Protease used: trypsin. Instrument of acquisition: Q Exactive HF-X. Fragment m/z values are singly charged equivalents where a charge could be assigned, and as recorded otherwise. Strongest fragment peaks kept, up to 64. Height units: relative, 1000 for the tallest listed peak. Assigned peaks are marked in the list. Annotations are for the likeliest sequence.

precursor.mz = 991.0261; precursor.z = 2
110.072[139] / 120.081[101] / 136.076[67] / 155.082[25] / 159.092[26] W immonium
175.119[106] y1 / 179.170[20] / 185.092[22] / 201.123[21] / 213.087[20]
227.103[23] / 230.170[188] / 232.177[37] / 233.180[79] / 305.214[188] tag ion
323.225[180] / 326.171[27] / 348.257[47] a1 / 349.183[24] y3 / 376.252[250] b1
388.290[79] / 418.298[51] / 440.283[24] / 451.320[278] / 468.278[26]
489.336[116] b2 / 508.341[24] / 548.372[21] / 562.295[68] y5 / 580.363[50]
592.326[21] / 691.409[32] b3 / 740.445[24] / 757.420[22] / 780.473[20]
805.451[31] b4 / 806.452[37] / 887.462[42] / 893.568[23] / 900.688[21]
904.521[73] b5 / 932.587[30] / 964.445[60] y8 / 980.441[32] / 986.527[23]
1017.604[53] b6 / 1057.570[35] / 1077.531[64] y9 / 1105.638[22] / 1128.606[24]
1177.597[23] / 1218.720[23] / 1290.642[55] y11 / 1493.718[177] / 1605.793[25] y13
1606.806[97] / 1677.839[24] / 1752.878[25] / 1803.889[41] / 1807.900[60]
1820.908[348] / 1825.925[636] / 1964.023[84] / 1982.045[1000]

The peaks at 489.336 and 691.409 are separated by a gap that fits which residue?
Observed 202.073, residue mass 202.074, matched to tryptophan (W) with oxidation.

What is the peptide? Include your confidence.
[+304.2071]-AIW[+15.9949]NVISWENVSSR
Probability correct: 90%

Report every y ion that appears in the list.
y1, y3, y5, y8, y9, y11 and y13.

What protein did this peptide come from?
Superoxide dismutase (SOD2, A0A9F2R8W7), residues 207 to 220.

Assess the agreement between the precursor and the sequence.
Using the theoretical m/z of 991.0268, one obtains an error of -0.7 ppm.